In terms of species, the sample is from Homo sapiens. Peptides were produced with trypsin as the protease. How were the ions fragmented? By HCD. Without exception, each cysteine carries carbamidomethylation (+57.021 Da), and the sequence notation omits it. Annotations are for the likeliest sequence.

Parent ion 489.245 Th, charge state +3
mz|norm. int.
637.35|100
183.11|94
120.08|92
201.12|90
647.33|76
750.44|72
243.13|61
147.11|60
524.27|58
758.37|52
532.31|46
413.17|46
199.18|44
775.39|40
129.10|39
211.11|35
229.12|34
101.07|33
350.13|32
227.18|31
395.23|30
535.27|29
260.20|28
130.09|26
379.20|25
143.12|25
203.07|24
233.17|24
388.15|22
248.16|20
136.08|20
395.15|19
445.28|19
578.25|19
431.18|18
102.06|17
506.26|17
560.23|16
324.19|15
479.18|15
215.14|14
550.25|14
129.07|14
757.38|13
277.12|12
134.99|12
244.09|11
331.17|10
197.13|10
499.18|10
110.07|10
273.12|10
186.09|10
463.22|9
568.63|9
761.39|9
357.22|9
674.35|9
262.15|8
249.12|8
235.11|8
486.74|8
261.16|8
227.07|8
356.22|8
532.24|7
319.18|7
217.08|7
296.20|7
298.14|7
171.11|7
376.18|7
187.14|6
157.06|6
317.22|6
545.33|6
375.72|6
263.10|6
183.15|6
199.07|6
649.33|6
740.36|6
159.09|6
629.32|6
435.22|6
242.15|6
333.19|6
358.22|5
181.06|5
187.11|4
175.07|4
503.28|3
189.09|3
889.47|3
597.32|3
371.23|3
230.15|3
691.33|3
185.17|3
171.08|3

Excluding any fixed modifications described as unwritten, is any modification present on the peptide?
None.

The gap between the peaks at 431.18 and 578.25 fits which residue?
Difference 147.07, in line with phenylalanine (F) (residue mass 147.07).

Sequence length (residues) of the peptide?
13 amino acid residues.

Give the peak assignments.
imm(F) 120.08, a2 201.12, y6 647.33, y1 147.11, y7-NH3 758.37, y5 532.31, b4-H2O 413.17, y7 775.39, y1-H2O 129.10, b2-H2O 211.11, b2 229.12, imm(Q) 101.07, int SDF 350.13, y2 260.20, y1-NH3 130.09, y7-H2O(2+) 379.20, int QDSG 388.15, y4 445.28, b5 578.25, b4 431.18, a1 102.06, b5-H2O 560.23, a5 550.25, y7-H2O 757.38, int SGQ 273.12, int SDFI 463.22, b3-H2O 298.14, int DFI 376.18, y6-H2O 629.32, y3-NH3 371.23, b6 691.33

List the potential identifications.
EVSDFIQDSGQIK, probability 0.99

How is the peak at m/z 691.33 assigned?
Ion: b6. m/z: 691.33. Corresponds to the first 6 residues (EVSDFI), charge 1+.

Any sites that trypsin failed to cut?
None were missed.

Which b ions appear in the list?
b2, b4, b5 and b6.